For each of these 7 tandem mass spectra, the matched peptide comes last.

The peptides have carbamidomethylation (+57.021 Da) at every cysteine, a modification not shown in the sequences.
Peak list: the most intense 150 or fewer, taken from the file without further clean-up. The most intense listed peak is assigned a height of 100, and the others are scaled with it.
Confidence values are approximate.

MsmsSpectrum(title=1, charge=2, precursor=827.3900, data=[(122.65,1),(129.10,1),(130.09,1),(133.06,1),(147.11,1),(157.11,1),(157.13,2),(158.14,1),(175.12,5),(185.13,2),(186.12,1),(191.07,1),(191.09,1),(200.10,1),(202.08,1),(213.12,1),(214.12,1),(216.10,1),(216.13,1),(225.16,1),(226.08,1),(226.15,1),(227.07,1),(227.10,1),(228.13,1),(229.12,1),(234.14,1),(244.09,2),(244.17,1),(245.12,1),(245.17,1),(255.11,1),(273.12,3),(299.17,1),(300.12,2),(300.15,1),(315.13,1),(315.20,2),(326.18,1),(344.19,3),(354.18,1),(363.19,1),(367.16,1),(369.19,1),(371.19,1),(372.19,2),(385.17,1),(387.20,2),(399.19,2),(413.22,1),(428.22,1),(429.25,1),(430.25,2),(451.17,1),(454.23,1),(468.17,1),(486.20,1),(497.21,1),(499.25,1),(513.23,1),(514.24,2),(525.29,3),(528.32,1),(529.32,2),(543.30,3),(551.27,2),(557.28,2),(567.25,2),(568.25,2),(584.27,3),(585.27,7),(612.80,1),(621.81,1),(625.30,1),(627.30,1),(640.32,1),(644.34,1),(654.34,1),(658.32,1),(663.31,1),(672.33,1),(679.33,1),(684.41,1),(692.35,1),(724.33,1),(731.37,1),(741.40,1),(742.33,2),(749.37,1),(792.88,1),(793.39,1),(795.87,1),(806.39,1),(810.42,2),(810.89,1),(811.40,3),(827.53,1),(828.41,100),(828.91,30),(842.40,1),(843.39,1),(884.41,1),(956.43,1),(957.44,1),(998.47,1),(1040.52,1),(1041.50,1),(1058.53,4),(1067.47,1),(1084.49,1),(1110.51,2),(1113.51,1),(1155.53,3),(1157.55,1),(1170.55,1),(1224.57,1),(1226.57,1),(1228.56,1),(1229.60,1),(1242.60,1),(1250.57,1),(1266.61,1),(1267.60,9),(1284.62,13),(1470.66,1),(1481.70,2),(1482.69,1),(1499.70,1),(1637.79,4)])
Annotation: y1+ +K 147.11, y2+ +S 234.14, y3+ +E 363.19, y5+ +ST 551.27, y6+ +Q 679.33, y7+ +Y 842.40, y8+ +N 956.43, y9+ +Q 1084.49, y10+ +A 1155.53, y11+ +A 1226.57, b2+ +AL 185.13, b3+ +D 300.15, b4+ +Q 428.22, b5+ +A 499.25, y1-H2O+ 129.10, y1-NH3+ 130.09, y2-H2O+ 216.13, y9-NH3+ 1067.47, b9-H2O+ 957.44, a2+ 157.13, a2+ 13C 158.14
Top hit: ALDQAAQNYQSTESK, probability 0.90
Mods: none
Precursor error: +0.8 ppm
Source protein: ESAT-6-like protein (esxA, A0ABY3YXD0)

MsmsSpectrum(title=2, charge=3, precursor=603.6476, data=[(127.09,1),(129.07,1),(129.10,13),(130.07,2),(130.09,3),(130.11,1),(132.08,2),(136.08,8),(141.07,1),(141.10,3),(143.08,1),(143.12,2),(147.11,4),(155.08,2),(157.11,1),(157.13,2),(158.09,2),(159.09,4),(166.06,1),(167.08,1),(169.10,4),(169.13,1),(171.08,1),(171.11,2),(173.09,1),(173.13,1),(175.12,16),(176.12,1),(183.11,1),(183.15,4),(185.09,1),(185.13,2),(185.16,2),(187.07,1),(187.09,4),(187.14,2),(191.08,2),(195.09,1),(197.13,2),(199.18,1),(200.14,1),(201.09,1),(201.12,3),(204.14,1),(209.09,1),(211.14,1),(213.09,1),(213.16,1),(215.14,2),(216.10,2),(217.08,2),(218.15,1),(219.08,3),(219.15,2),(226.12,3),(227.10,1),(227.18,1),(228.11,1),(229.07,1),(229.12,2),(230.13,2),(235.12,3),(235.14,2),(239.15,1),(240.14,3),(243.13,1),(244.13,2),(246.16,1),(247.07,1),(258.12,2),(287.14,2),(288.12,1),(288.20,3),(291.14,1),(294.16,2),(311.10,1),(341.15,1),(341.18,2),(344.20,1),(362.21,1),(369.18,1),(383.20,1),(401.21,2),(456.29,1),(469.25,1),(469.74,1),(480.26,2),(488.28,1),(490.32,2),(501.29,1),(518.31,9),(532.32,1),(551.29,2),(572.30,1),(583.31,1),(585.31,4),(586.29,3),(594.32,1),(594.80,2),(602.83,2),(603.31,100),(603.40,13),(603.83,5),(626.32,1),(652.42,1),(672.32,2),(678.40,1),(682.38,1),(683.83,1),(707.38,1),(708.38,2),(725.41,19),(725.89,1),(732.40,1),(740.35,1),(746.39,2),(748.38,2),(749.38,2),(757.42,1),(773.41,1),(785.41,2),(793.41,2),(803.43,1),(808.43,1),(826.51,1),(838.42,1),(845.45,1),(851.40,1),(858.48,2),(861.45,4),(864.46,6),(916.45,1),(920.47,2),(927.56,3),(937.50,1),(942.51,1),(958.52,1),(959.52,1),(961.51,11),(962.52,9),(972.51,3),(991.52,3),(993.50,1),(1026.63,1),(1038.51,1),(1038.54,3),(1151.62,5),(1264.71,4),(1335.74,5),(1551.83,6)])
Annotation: y1+ +R 175.12, y6+ 725.41, y8+ +PD 937.50, y8++ 469.25, y9+ +T 1038.54, y10+ +I 1151.62, y11+ +L 1264.71, y12+ +A 1335.74, y13++ +D 725.89, y14+ +T 1551.83, b2+ +AW 258.12, y1-H2O+ 157.11, y1-NH3+ 158.09, y2-NH3+ 287.14, y6-NH3+ 708.38, a2+ 230.13, internal TDA 288.12, internal PARPE 551.29, imm(W) 159.09, y1+ 13C 176.12
Top hit: AWTDALITPDPARPER, probability 0.99
Mods: none
Precursor error: -0.4 ppm
Source protein: Cytochrome P450 107B1 (SRIMR7_05580, A0ABY3YUK6)

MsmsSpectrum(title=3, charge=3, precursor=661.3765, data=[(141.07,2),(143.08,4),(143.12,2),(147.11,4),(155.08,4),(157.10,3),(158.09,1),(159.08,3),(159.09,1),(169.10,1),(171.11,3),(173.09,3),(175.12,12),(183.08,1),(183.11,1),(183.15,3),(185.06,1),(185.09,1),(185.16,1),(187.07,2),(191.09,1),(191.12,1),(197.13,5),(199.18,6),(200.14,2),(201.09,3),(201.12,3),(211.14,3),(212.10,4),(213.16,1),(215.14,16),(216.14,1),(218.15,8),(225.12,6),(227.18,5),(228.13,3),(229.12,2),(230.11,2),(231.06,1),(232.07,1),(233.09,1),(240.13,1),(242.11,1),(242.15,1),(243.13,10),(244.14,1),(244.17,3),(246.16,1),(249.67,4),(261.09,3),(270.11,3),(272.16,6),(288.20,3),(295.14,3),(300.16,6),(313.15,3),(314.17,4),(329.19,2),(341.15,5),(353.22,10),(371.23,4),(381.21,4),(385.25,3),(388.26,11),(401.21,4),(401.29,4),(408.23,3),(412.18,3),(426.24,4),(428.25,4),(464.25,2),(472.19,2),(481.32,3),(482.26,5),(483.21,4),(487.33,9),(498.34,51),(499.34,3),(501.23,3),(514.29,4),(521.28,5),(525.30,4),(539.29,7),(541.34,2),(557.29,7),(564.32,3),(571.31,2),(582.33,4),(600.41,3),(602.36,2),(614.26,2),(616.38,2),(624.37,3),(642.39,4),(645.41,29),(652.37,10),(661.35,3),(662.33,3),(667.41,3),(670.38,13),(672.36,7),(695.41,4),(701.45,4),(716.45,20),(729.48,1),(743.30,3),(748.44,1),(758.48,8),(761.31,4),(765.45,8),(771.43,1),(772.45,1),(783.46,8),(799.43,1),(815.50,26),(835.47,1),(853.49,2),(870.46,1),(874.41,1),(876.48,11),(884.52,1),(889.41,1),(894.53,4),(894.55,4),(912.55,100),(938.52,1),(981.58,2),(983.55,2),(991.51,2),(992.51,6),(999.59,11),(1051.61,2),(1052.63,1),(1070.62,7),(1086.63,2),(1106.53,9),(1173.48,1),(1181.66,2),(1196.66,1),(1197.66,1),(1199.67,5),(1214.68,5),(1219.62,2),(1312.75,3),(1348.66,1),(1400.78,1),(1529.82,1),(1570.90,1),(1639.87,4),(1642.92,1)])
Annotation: y1+ +K 147.11, y2+ +A 218.15, y4+ +GI 388.26, y5+ +V 487.33, y5++ 244.17, y6+ +L 600.41, y8+ +GT 758.48, y9+ +G 815.50, y10+ +P 912.55, y11+ +S 999.59, y12+ +A 1070.62, y13+ +E 1199.67, y14+ +I 1312.75, b2+ +EL 243.13, b3+ +G 300.16, b6+ +VTG 557.29, b7+ +I 670.38, b8+ +I 783.46, y2-H2O+ 200.14, y2-NH3+ 201.12, y4-NH3+ 371.23, y10-H2O+ 894.55, y11-H2O+ 981.58, y13-H2O+ 1181.66, b2-H2O+ 225.12, b4-H2O+ 381.21, b5-H2O+ 482.26, b6-H2O+ 539.29, b7-H2O+ 652.37, b8-H2O+ 765.45, a2+ 215.14, a3+ 272.16, a7+ 642.39, internal TG-H2O 141.07, internal LG-CO 143.12, internal PG 155.08, internal GV 157.10, internal TG 159.08, internal LG 171.11, internal EA-CO 173.09, internal EA-H2O 183.08, internal SP 185.09, internal LV-CO 185.16, internal II-CO 199.18, internal EA 201.09, internal PGG 212.10, internal LV 213.16, internal II 227.18, internal SPG 242.11, internal GIA 242.15, internal ASPG 313.15, internal TGII 385.25, internal IEAS 401.21, internal PGGTLV 525.30, a2+ 13C 216.14, b2+ 13C 244.14
Top hit: ELGVTGIIEASPGGTLVGIAK, probability 0.99
Mods: none
Precursor error: -1.0 ppm
Source protein: [acyl-carrier-protein] S-malonyltransferase (fabD, A0ABY3Z7P4)

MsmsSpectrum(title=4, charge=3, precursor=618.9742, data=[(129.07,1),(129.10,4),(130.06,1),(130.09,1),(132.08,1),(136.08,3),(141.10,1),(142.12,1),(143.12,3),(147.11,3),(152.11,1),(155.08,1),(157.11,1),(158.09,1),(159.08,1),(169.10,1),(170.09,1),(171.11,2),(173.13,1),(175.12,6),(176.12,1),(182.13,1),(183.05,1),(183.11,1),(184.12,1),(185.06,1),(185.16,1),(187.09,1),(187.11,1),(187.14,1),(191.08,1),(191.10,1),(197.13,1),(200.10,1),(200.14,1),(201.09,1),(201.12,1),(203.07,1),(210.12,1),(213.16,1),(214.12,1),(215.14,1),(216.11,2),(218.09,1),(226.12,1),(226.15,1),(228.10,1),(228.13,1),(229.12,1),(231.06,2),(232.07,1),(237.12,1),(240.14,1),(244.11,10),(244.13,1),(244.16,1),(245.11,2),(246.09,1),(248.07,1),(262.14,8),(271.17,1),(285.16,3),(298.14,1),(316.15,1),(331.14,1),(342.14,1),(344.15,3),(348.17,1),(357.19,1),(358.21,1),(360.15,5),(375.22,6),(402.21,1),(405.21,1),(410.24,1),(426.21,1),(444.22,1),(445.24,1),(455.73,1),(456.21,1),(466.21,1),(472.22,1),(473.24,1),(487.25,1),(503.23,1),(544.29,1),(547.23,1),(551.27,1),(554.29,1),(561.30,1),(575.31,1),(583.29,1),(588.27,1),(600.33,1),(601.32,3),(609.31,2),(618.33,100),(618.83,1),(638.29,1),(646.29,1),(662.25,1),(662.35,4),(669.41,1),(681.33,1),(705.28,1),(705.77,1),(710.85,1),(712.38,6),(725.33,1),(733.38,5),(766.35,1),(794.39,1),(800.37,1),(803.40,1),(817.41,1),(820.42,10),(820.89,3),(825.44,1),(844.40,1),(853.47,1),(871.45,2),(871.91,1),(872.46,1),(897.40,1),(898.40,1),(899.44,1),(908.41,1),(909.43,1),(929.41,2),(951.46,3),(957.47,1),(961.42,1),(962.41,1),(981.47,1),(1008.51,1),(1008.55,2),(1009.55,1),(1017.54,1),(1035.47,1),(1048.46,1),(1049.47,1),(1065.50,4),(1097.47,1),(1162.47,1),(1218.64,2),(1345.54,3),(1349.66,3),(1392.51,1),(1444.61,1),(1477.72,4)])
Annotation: y1+ +R 175.12, y7+ 712.38, y10+ +PGD 981.47, y13+ +PDR 1349.66, y14++ +A 710.85, y15+ +G 1477.72, y16++ +Y 820.89, b2+ +LT 215.14, y1-H2O+ 157.11, y1-NH3+ 158.09, y3-NH3+ 357.19, b2-H2O+ 197.13, a2+ 187.14, imm(Y) 136.08, y1+ 13C 176.12
Top hit: LTYGAPDRPGDPSGPQAR, probability 0.90
Mods: none
Precursor error: -0.7 ppm
Source protein: DNA-directed RNA polymerase specialized sigma24 family protein (SRIMR7_29905, A0ABY3Z8C2)

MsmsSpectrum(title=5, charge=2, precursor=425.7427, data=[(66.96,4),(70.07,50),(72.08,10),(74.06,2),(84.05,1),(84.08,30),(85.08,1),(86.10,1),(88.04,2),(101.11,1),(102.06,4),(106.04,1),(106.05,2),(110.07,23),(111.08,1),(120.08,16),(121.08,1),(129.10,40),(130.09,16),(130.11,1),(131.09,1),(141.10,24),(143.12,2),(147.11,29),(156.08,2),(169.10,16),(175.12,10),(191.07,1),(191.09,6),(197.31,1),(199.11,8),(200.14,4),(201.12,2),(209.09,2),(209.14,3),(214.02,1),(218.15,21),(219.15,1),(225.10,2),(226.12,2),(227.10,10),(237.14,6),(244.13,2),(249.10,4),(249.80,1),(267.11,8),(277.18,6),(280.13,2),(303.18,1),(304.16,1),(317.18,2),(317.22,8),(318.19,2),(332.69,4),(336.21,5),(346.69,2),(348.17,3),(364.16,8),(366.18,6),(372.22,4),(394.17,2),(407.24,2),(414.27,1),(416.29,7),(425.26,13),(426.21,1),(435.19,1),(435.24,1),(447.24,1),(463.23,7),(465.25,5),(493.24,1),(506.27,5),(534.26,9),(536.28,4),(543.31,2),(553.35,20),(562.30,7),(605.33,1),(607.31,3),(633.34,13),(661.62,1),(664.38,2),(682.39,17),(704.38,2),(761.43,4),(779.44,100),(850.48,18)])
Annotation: y1+ +K 147.11, y2+ +A 218.15, y3+ +V 317.22, y4+ +V 416.29, y5+ +H 553.35, y5++ 277.18, y6+ +E 682.39, y7+ +P 779.44, b2+ +AP 169.10, b5+ +EHV 534.26, b6+ +V 633.34, b7+ +A 704.38, y1-H2O+ 129.10, y1-NH3+ 130.09, y2-H2O+ 200.14, y2-NH3+ 201.12, y6-H2O+ 664.38, y6-H2O++ 332.69, y7-H2O+ 761.43, b3-H2O+ 280.13, a2+ 141.10, a5+ 506.27, prec+ 850.48, internal PE-CO 199.11, internal PE-H2O 209.09, internal HV-CO 209.14, internal PE 227.10, internal HV 237.14, internal EH-H2O 249.10, internal EH 267.11, internal HVV 336.21, internal EHV-H2O 348.17, internal PEH 364.16, internal EHV 366.18, internal HVVA 407.24, internal PEHV 463.23, internal EHVV 465.25, internal PEHVV 562.30, imm(P) 70.07, imm(V) 72.08, imm(E-H2O) 84.05, imm(K-NH3) 84.08, imm(K) 101.11, imm(E) 102.06, imm(H) 110.07, imm(K-NH3) 13C 85.08, imm(H) 13C 111.08, y1-H2O+ 13C 130.11, y1-NH3+ 13C 131.09, y2+ 13C 219.15
Top hit: APEHVVAK, probability 0.99
Mods: none
Precursor error: -0.0 ppm
Source protein: Valine--tRNA ligase (valS, A0ABY3Z8G7)

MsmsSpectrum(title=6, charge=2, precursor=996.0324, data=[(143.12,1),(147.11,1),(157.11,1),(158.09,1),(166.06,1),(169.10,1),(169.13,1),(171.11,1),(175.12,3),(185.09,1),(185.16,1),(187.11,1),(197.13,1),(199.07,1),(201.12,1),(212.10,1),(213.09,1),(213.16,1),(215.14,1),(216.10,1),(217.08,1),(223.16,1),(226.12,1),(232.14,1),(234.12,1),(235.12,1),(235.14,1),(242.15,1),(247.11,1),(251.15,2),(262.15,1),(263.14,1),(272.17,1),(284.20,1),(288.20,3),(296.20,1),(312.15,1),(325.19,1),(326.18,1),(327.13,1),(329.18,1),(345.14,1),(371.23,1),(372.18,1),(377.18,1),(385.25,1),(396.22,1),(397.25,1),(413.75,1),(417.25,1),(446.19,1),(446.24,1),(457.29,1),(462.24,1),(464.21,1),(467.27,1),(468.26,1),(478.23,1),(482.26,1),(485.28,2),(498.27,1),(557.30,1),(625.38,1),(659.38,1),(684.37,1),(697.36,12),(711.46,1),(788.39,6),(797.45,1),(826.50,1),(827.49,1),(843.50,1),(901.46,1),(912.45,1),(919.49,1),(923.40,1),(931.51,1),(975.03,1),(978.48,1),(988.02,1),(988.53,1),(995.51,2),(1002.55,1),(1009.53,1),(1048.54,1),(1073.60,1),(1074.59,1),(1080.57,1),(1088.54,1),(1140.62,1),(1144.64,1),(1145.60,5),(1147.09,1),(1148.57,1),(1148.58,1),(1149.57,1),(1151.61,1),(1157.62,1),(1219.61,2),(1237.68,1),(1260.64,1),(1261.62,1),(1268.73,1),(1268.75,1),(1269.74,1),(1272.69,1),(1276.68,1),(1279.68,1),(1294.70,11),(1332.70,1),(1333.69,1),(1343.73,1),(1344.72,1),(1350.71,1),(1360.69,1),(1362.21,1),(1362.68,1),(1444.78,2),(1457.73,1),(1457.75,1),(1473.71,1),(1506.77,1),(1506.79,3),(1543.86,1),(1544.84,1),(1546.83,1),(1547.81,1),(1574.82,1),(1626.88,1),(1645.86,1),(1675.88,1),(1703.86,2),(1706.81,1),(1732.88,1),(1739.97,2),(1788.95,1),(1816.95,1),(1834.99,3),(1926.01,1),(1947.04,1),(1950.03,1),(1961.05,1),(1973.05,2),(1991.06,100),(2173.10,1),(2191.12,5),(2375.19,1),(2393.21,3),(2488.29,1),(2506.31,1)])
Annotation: y1+ +R 175.12, y2+ +I 288.20, y3+ +E 417.25, y5+ +LE 659.38, y7+ +AL 843.50, y11+ 1237.68, y12+ +G 1294.70, y14+ +PD 1506.79, b3+ +AAV 242.15, b4+ +S 329.18, b5+ +R 485.28, b7+ +PD 697.36, b12+ 1148.57, b13+ +A 1219.61, b14+ +L 1332.70, b16+ +LE 1574.82, b17+ +E 1703.86, b18+ +I 1816.95, y1-H2O+ 157.11, y1-NH3+ 158.09, y12-H2O+ 1276.68, y15-NH3+ 1645.86, y16-NH3+ 1732.88, b5-NH3+ 468.26, a5+ 457.29, a16+ 1546.83, a18+ 1788.95, prec+ 1991.06, internal LEE 372.18, internal PAEAL 482.26, b12+ 13C 1149.57
Top hit: AAVSRPDGPPAEALLEEIR, probability 0.90
Mods: none
Precursor error: +1.0 ppm
Source protein: L-cysteine:1D-myo-inositol 2-amino-2-deoxy-alpha-D-glucopyranoside ligase (mshC, A0ABY3Z9M7)

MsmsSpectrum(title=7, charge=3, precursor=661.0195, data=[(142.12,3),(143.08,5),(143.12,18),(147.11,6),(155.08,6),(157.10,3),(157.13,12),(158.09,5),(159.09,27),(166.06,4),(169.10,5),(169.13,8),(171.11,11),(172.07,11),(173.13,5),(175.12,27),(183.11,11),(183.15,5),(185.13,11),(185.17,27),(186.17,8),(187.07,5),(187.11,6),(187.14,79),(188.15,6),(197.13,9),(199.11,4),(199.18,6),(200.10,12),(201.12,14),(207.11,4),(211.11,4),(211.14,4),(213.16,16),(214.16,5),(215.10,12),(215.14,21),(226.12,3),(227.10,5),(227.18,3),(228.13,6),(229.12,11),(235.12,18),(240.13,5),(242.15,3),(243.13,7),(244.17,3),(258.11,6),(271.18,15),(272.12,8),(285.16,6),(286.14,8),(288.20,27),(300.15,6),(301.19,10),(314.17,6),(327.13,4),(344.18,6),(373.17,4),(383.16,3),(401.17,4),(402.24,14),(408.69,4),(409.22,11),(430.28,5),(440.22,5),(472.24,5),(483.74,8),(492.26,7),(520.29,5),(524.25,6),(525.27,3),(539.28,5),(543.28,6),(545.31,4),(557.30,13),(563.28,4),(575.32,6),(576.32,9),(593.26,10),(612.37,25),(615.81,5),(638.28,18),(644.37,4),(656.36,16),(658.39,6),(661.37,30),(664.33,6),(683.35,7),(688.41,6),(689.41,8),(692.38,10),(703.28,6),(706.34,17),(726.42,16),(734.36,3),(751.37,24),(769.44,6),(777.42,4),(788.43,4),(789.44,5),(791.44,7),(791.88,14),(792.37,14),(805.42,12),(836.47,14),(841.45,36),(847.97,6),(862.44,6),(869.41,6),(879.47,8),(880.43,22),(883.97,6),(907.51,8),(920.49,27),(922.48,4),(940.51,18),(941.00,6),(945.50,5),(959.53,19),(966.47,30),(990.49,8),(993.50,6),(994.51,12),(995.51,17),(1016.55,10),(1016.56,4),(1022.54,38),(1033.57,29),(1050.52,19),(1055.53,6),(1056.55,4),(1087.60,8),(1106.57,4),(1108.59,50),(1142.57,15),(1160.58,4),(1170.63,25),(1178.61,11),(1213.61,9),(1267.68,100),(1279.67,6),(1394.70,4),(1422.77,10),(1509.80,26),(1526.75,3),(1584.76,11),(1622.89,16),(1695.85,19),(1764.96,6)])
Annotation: y1+ +R 175.12, y4+ +GYP 492.26, y6+ +SL 692.38, y7+ +V 791.44, y8+ +E 920.49, y9+ +I 1033.57, y10+ +H 1170.63, y11+ +P 1267.68, y17++ 940.51, b2+ +TI 215.14, b3+ +E 344.18, y1-NH3+ 158.09, y9-NH3+ 1016.55, b2-H2O+ 197.13, a2+ 187.14, internal VDG 272.12, internal EVDG 401.17, internal PHIEV 576.32, a2+ 13C 188.15
Top hit: TIEVDGVPHIEVSLGYPR, probability 0.99
Mods: none
Precursor error: +2.5 ppm
Source protein: Calcineurin-like phosphoesterase (SRIMR7_08580, A0ABY3YXI3)

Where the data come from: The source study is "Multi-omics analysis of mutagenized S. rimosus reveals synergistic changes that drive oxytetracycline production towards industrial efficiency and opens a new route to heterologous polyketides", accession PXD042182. Organism(s): Streptomyces rimosus subsp. rimosus. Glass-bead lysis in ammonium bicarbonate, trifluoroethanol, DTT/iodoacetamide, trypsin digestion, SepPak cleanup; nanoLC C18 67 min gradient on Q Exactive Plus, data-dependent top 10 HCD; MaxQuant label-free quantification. enzyme=trypsin. Processing: isotope clusters collapsed and converted to charge 1; other peaks left as measured.